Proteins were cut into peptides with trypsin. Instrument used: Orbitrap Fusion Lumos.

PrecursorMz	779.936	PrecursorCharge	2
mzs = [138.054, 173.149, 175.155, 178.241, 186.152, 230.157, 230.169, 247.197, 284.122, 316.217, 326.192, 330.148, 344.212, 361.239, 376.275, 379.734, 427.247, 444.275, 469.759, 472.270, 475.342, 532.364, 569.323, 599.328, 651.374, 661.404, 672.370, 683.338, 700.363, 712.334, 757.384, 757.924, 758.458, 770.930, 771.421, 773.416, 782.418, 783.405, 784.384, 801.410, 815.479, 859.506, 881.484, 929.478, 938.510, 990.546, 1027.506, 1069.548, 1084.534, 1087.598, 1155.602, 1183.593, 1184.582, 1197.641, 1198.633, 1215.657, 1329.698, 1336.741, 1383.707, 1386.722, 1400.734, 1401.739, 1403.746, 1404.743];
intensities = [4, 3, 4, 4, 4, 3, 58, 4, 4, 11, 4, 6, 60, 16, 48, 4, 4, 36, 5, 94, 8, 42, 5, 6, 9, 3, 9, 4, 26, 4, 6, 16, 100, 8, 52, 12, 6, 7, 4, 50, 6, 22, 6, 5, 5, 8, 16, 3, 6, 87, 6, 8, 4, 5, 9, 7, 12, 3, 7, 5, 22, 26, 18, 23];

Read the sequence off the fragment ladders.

The precursor's neutral mass is 1557.857 Da, given m/z 779.936 and charge 2+.

y series | from C-terminus | start H2O + H+ (19.018):
y1 376.275: +357.257 = K(+229.16)
y2 475.342: +99.067 = V
y3 532.364: +57.022 = G
y4 661.404: +129.040 = E
y5 758.458: +97.054 = P
y6 859.506: +101.048 = T
y7 990.546: +131.040 = M
y8 1087.598: +97.052 = P
y9 1215.657: +128.059 = Q
From the end of the y ladder to the whole peptide (MH+): 343.21 = N with the terminal +229.16

b ladder, read from the N-terminal end, beginning with a proton (1.007):
b1 344.212: +343.205 = N with the terminal +229.16
b2 472.270: +128.058 = Q
b3 569.323: +97.053 = P
b4 700.363: +131.040 = M
b5 801.410: +101.047 = T
b7 1027.506: +226.096 = a gap, perhaps E + P
b8 1084.534: +57.028 = G
b9 1183.593: +99.059 = V
Whole peptide (MH+, less water) minus the last b ion: 357.26 = K(+229.16)

The peptide matched here is [TMT6plex]-NQPMTPEGVK[TMT6plex]; its mass is calculated as 1557.859 Da.

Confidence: 0.99
Annotated peaks:
* 376.275 = y1 +K[TMT6plex]
* 475.342 = y2 +V
* 532.364 = y3 +G
* 661.404 = y4 +E
* 758.458 = y5 +P
* 379.734 = y5²⁺
* 859.506 = y6 +T
* 990.546 = y7 +M
* 1087.598 = y8 +P
* 1215.657 = y9 +Q
* 344.212 = b1 +[TMT6plex]-N
* 472.270 = b2 +Q
* 569.323 = b3 +P
* 700.363 = b4 +M
* 801.410 = b5 +T
* 1027.506 = b7 +PE
* 1084.534 = b8 +G
* 1183.593 = b9 +V
* 1197.641 = y9-H2O
* 1198.633 = y9-NH3
* 599.328 = y9-H2O²⁺
* 683.338 = b4-NH3
* 783.405 = b5-H2O
* 784.384 = b5-NH3
* 316.217 = a1
* 444.275 = a2
* 672.370 = a4
* 773.416 = a5
* 1155.602 = a9
* 770.930 = prec-H2O²⁺
* 771.421 = prec-NH3²⁺
* 284.122 = PEG internal
* 330.148 = PMT internal
* 230.169 = intact tag